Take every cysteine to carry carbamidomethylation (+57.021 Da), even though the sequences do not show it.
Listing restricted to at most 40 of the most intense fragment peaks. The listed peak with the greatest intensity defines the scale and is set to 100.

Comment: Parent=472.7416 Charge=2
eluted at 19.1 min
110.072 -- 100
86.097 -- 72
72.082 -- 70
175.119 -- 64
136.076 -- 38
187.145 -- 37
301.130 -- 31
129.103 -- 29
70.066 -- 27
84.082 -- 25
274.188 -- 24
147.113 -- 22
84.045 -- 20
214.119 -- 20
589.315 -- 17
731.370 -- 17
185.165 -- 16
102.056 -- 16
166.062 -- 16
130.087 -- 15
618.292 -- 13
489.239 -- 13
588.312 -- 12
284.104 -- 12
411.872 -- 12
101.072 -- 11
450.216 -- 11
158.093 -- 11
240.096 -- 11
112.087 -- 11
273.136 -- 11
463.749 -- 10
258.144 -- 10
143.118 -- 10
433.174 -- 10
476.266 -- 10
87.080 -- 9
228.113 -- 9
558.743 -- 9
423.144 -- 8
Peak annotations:
* 175.119 = y1 +R
* 489.239 = y4 +EQG
* 618.292 = y5 +E
* 731.370 = y6 +L
* 214.119 = b2 +VN
* 158.093 = y1-NH3
* 301.130 = y5-NH3^2
* 72.082 = imm. V
* 84.045 = imm. E-H2O
* 86.097 = imm. L/I
* 101.072 = imm. Q
* 102.056 = imm. E
* 112.087 = imm. R-NH3
Possible peptides:
#1 VNLEEQGR (very strong)
Calculated mass: 943.4723 Da; Mass error: -3.9 ppm; Cleavages seen: 4 of 7; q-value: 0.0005; Taxon: Homo sapiens; Neutral mass: 943.469 Da; Residues the ladder does not order: V1-N2, E5-G7

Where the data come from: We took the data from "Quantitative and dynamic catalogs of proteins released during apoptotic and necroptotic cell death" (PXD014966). The sample was taken from Homo sapiens. Conditions of this sample: treatment: vehicle (DMSO); time: 7 h; method: label-free. Peptides were produced with trypsin as the protease. The technique used to fragment the peptides was HCD.